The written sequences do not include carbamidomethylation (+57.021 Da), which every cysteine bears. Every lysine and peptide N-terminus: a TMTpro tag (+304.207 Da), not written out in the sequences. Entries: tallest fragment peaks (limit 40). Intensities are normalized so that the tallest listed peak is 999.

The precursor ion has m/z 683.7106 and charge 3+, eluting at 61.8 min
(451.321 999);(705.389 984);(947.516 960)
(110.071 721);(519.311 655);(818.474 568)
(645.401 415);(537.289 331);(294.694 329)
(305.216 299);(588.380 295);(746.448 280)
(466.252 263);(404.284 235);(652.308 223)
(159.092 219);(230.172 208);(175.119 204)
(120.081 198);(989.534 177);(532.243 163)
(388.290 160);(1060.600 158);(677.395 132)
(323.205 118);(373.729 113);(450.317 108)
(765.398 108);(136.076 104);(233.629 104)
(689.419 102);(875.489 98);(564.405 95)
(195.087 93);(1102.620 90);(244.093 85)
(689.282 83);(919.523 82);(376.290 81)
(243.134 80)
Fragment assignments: y1 +K (451.321), y2 +H (588.380), y2^2 (294.694), y3 +G (645.401), y3^2 (323.205), y4 +T (746.448), y4^2 (373.729), y5 +E (875.489), y6 +N (989.534), y7 +L (1102.620), b1 +V (404.284), b2 +D (519.311), b3 +W (705.389), b4 +L (818.474), b5 +E (947.516), b6 +L (1060.600), a1 (376.290), a3 (677.395), a5 (919.523), GH internal (195.087), LE internal (243.134), NE internal (244.093), Imm-H (110.071), Imm-W (159.092), intact tag (305.216)
Candidate: VDWLELNETGHK
Estimated probability: 90%
Modifications: only the fixed ones; Theoretical neutral mass: 2048.1188 Da; Precursor error: -4.3 ppm; From protein: Intraflagellar transport protein 172 homolog (IFT172, Q9UG01); Location: 488-499; Organism: Homo sapiens; Neutral mass: 2048.110 Da

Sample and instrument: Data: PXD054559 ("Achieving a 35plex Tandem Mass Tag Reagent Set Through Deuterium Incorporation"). The biological source of the sample is Homo sapiens. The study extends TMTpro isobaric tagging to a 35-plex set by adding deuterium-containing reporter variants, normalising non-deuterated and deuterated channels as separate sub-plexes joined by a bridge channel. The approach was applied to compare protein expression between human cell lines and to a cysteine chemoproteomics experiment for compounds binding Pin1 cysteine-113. Experimental condition: material: cells. Protease: trypsin. Acquired with HCD fragmentation.